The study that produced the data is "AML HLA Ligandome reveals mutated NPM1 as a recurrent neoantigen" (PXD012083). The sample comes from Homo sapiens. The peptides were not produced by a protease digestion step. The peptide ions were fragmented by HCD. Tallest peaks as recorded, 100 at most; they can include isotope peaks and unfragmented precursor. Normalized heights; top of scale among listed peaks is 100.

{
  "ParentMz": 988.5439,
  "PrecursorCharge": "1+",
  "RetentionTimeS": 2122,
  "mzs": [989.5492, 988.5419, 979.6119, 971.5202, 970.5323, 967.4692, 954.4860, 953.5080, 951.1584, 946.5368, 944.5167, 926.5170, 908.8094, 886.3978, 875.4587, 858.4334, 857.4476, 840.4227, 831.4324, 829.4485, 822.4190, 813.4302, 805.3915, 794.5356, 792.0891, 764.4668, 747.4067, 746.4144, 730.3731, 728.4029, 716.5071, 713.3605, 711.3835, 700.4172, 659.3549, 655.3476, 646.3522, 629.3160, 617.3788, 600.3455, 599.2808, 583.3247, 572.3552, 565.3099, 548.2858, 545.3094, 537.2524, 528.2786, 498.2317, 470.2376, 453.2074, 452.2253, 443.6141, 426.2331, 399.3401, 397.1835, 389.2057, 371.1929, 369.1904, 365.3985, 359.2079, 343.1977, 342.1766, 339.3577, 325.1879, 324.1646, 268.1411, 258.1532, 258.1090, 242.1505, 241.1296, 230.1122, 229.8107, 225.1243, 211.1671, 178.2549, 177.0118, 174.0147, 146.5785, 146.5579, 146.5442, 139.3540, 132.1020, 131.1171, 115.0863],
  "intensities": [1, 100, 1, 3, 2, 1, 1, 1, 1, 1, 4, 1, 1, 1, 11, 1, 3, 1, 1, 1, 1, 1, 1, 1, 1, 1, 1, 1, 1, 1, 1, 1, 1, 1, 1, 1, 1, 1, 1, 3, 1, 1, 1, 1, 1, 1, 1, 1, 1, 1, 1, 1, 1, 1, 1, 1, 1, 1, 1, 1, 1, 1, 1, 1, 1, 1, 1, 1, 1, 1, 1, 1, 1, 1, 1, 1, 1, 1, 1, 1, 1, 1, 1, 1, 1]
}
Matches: {"LQTTRQEL": 0.99}
Modifications: none; Theoretical neutral mass: 987.5349 Da; Mass error: +1.7 ppm; Matched intensity: 85%; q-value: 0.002; Precursor neutral mass: 987.537 Da; Order not fixed by the main ion series: none
Labelled peaks: 132.10 y(1), 389.21 y(3), 545.31 y(4), 646.35 y(5), 747.41 y(6), 875.46 y(7), 242.15 b(2), 343.20 b(3), 600.35 b(5), 728.40 b(6), 857.45 b(7), 371.19 y(3)-H2O, 528.28 y(4)-NH3, 730.37 y(6)-NH3, 858.43 y(7)-NH3, 426.23 b(4)-H2O, 583.32 b(5)-NH3, 711.38 b(6)-NH3, 840.42 b(7)-NH3, 572.36 a(5), 829.45 a(7), 970.53 parent-H2O, 971.52 parent-NH3, 988.54 parent, 230.11 int(QT), 258.11 int(QE), 989.55 parent isotope